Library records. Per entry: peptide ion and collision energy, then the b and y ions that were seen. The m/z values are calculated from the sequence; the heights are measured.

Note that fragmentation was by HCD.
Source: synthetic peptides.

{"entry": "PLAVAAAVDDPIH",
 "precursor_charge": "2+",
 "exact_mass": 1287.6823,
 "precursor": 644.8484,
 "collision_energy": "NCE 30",
 "mzs": [156.077, 211.144, 269.161, 282.181, 366.214, 381.250, 452.287, 481.241, 523.324, 594.361, 596.267, 693.429, 695.336, 766.373, 808.456, 837.410, 908.447, 923.483, 1007.516, 1078.553, 1133.620, 1191.637],
 "intensities": [49, 62, 3, 100, 63, 35, 18, 17, 13, 10, 15, 3, 19, 27, 2, 37, 57, 6, 20, 36, 2, 7],
 "ann": ["y1", "b2", "y2", "b3", "y3", "b4", "b5", "y4", "b6", "b7", "y5", "b8", "y6", "y7", "b9", "y8", "y9", "b10", "y10", "y11", "b12", "y12"]}

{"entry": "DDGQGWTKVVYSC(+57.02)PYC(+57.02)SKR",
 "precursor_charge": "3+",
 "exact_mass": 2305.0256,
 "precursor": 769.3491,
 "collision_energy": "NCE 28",
 "mzs": [175.119, 231.061, 288.083, 303.214, 357.174, 390.246, 405.700, 416.141, 444.696, 473.163, 485.715, 494.230, 529.231, 543.764, 550.277, 610.763, 625.296, 659.242, 660.297, 668.812, 709.831, 713.340, 773.879, 810.393, 824.403, 888.385, 917.442, 945.953, 970.423, 987.453, 1009.982, 1038.493, 1057.455, 1086.521, 1220.519, 1249.585, 1319.587, 1336.617],
 "intensities": [15, 14, 4, 2, 2, 5, 46, 6, 4, 4, 17, 6, 11, 5, 11, 15, 4, 6, 12, 3, 5, 9, 8, 100, 16, 7, 10, 32, 19, 16, 2, 9, 22, 14, 14, 3, 6, 2],
 "ann": ["y1", "b2", "b3", "y2", "y5²⁺", "y3", "y6²⁺", "b4", "b8²⁺", "b5", "y7²⁺", "b9²⁺", "y8²⁺", "b10²⁺", "y4", "y9²⁺", "b11²⁺", "b6", "y10²⁺", "b12²⁺", "y11²⁺", "y5", "y12²⁺", "y6", "y13²⁺", "b8", "y14²⁺", "y15²⁺", "y7", "b9", "y16²⁺", "y17²⁺", "y8", "b10", "y9", "b11", "y10", "b12"]}

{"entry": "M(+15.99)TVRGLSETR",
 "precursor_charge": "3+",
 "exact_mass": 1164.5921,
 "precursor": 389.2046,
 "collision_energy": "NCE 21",
 "mzs": [175.119, 246.624, 249.090, 252.634, 276.167, 281.144, 303.166, 337.686, 381.202, 405.209, 409.728, 459.262, 492.241, 509.786, 561.281, 605.325, 662.347, 674.365],
 "intensities": [2, 19, 6, 2, 29, 2, 2, 3, 2, 19, 18, 100, 51, 49, 4, 1, 3, 3],
 "ann": ["y1", "y4²⁺", "b2", "b4²⁺", "y2", "b5²⁺", "y5²⁺", "b6²⁺", "b7²⁺", "y3", "y7²⁺", "y8²⁺", "y4", "y9²⁺", "b5", "y5", "y6", "b6"]}

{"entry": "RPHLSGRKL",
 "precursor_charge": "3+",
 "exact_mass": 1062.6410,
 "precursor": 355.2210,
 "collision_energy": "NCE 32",
 "mzs": [196.114, 252.656, 254.161, 260.197, 280.679, 391.220, 402.733, 405.751, 466.780, 473.319, 560.352, 673.436, 810.494],
 "intensities": [11, 1, 52, 6, 3, 54, 2, 7, 2, 15, 100, 32, 2],
 "ann": ["b3²⁺", "b4²⁺", "b2", "y2", "y5²⁺", "b3", "b7²⁺", "y7²⁺", "b8²⁺", "y4", "y5", "y6", "y7"]}

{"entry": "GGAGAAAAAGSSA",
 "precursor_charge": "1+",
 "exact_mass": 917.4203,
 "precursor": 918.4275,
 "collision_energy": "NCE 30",
 "mzs": [186.087, 243.109, 264.119, 314.146, 321.140, 385.183, 392.178, 456.220, 463.215, 527.257, 534.252, 598.294, 605.289, 655.316, 742.348, 829.380],
 "intensities": [2, 9, 3, 29, 5, 67, 12, 93, 15, 100, 15, 36, 5, 14, 11, 2],
 "ann": ["b3", "b4", "y3", "b5", "y4", "b6", "y5", "b7", "y6", "b8", "y7", "b9", "y8", "b10", "b11", "b12"]}

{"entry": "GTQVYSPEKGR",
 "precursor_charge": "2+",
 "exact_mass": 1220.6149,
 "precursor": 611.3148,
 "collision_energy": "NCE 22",
 "mzs": [159.076, 232.140, 287.135, 360.235, 386.203, 418.717, 468.251, 489.278, 532.280, 549.267, 582.804, 586.331, 636.299, 673.363, 836.426, 862.394, 935.495, 1063.553],
 "intensities": [2, 2, 38, 13, 37, 3, 11, 2, 53, 19, 3, 33, 11, 64, 100, 7, 33, 3],
 "ann": ["b2", "y2", "b3", "y3", "b4", "y7²⁺", "y8²⁺", "y4", "y9²⁺", "b5", "y10²⁺", "y5", "b6", "y6", "y7", "b8", "y8", "y9"]}

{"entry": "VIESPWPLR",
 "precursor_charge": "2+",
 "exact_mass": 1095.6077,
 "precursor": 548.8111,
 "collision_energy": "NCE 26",
 "mzs": [175.119, 213.160, 334.698, 342.202, 378.214, 385.256, 429.234, 442.735, 499.277, 571.335, 668.388, 755.420, 884.462, 997.547],
 "intensities": [2, 41, 10, 10, 3, 12, 5, 1, 2, 4, 39, 35, 100, 5],
 "ann": ["y1", "b2", "y5²⁺", "b3", "y6²⁺", "y3", "b4", "y7²⁺", "y8²⁺", "y4", "y5", "y6", "y7", "y8"]}